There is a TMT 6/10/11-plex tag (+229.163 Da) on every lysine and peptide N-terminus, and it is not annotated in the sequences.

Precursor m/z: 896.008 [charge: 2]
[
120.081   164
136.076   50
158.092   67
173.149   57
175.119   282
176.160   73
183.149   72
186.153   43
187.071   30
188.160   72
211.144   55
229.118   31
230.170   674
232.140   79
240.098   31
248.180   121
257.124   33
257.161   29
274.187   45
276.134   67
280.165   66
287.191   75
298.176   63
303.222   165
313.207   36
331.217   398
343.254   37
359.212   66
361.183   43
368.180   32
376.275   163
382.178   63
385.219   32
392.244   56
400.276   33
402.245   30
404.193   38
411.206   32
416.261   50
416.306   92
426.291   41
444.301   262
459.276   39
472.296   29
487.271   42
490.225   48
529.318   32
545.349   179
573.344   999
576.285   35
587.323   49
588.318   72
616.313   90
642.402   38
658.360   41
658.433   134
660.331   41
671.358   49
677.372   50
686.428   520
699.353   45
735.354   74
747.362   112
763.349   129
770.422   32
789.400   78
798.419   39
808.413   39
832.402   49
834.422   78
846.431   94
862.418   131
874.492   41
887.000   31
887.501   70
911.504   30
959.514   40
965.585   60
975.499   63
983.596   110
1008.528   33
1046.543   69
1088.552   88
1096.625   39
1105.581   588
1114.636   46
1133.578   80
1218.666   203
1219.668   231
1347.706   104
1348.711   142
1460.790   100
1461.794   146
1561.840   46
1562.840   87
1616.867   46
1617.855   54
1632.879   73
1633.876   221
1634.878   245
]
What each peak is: 120.081 Imm-F, 158.092 y1-NH3, 175.119 y1, 183.149 internal LP-CO, 211.144 internal LP, 230.170 intact tag, 257.124 internal QQ, 257.161 y2-NH3, 274.187 y2, 276.134 internal FQ, 280.165 internal PLS-H2O, 298.176 internal PLS, 303.222 a1, 331.217 b1, 385.219 y3-NH3, 402.245 y3, 404.193 internal FQQ, 416.306 a2, 426.291 b2-H2O, 444.301 b2, 545.349 a3, 573.344 b3, 576.285 internal PLSMF, 658.433 a4, 677.372 y5, 686.428 b4, 808.413 y6, 887.000 parent-H2O 2+, 965.585 b7-H2O, 983.596 b7, 1008.528 y8, 1088.552 y9-NH3, 1096.625 b8-H2O, 1105.581 y9, 1114.636 b8, 1218.666 y10, 1219.668 y10 iso1, 1347.706 y11, 1348.711 y11 iso1, 1460.790 y12, 1461.794 y12 iso1
Top candidate: TLELPLSMFQQVR, 0.99
Theoretical neutral mass: 1789.9963 Da
Intensity explained: 63%
Bonds covered: 10 of 12
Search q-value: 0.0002
Source protein: COMM domain-containing protein 5 (LSm-4, Q8MQV6)
Location: 173-185
Observed mass: 1790.001 Da
Order taken from the database: L6-S7, F9-Q10

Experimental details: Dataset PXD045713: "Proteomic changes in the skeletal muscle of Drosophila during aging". Source species: Drosophila melanogaster. Digestion enzyme: trypsin. Acquired on Orbitrap Fusion with HCD.